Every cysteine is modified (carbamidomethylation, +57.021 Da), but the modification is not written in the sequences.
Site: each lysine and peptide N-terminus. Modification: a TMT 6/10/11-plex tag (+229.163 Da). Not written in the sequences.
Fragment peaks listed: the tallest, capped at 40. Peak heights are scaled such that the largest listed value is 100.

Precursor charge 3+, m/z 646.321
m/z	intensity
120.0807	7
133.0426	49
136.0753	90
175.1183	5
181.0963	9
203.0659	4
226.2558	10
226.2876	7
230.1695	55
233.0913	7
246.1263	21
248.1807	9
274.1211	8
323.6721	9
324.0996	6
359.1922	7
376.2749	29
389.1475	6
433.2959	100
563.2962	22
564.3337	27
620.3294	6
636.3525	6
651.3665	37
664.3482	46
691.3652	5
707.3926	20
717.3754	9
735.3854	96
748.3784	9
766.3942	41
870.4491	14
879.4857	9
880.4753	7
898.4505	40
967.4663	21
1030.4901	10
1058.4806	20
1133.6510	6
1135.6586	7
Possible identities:
- GFETAYCIDSMGK (prob. 99%)
Theoretical neutral mass: 1935.9476 Da
Explained intensity: 87%
Species: Homo sapiens
Identified fragments:
120.0807	7	Imm-F
133.0426	49	Imm-C(cam)
136.0753	90	Imm-Y
175.1183	5	n/a
181.0963	9	n/a
203.0659	4	int(DS)
226.2558	10	n/a
226.2876	7	n/a
230.1695	55	intact tag
233.0913	7	n/a
246.1263	21	int(CI-CO)
248.1807	9	n/a
274.1211	8	int(CI)
323.6721	9	n/a
324.0996	6	int(YC)
359.1922	7	n/a
376.2749	29	y1
389.1475	6	int(CID)
433.2959	100	y2
563.2962	22	b3
564.3337	27	y3
620.3294	6	n/a
636.3525	6	a4
651.3665	37	y4
664.3482	46	b4
691.3652	5	n/a
707.3926	20	a5
717.3754	9	b5-H2O
735.3854	96	b5
748.3784	9	y5-H2O
766.3942	41	y5
870.4491	14	a6
879.4857	9	y6
880.4753	7	n/a
898.4505	40	b6
967.4663	21	n/a
1030.4901	10	a7
1058.4806	20	b7
1133.6510	6	n/a
1135.6586	7	n/a

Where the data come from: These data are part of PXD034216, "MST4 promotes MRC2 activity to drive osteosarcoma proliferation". The sample analysed here came from Homo sapiens. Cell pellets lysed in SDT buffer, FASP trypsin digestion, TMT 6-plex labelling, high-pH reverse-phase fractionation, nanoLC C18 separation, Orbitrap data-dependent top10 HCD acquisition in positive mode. Experimental condition: strain: SaOS-2; material: osteosarcoma cells; tmt mix: MST4 overexpression and empty vector control, three replicates each. The proteins underwent trypsin digestion. The fragmentation method was HCD, and the measurements were made on Orbitrap Fusion.